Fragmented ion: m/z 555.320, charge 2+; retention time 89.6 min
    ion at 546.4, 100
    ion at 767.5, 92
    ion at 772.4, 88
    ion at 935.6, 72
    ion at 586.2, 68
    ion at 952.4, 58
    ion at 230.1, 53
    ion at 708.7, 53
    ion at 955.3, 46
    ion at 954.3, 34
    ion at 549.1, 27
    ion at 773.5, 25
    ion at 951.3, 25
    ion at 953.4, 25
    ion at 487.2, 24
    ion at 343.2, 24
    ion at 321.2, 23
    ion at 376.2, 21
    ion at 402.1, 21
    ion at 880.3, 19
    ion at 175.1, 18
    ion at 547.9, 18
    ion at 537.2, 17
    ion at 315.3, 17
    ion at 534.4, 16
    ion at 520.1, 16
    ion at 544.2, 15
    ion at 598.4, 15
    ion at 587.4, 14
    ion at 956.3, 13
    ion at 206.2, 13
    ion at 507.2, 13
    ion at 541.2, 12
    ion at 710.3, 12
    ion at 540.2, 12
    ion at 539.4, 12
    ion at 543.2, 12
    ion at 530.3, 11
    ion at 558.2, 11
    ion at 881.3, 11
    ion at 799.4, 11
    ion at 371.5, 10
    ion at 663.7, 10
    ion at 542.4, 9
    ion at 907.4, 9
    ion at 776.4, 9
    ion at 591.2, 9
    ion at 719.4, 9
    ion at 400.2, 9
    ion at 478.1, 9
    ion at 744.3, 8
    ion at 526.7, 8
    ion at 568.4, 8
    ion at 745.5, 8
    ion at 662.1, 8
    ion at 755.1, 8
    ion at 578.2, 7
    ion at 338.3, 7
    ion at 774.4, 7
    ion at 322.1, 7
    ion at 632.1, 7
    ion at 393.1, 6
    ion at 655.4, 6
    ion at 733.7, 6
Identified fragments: {"175.1": "y1 +R", "338.3": "y2 +Y", "710.3": "y5 +SVW", "767.5": "y6 +G", "343.2": "b1 +(tmt)-I", "400.2": "b2 +G", "487.2": "b3 +S", "586.2": "b4 +V", "772.4": "b5 +W", "935.6": "b6 +Y", "321.2": "y2-17", "507.2": "y3-17", "568.4": "b4-18", "315.3": "a1", "546.4": "parent-18^2", "587.4": "b4 13C", "773.5": "b5 13C"}
Likeliest peptide: (tmt)-IGSVWYR
Estimated probability: 0.98
PTMs: a TMT 6/10/11-plex tag on the N-terminus; Elemental formula: C50[13C]4H81N12[15N]O12; Bond coverage: 6 of 6; Source protein: Nuclear receptor-binding protein 2 (Nrbp2, Q91V36); Location: 189-195; Protein's organism: Mus musculus; Measured neutral mass: 1108.625 Da; Residues whose order the peaks leave open: none

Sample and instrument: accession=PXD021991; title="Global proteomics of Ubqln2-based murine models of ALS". Species in the dataset: Homo sapiens and Mus musculus. Sample conditions: material: hippocampus; tmt channels: Ubqln2 knockout and wild type littermates mixed; method: TMT10-plex SPS-MS3, Orbitrap Fusion; fraction: 6. The peptides come from proteins digested with trypsin. The spectra were recorded with CID fragmentation. MS2 resolution: low (0.5 m/z tolerance).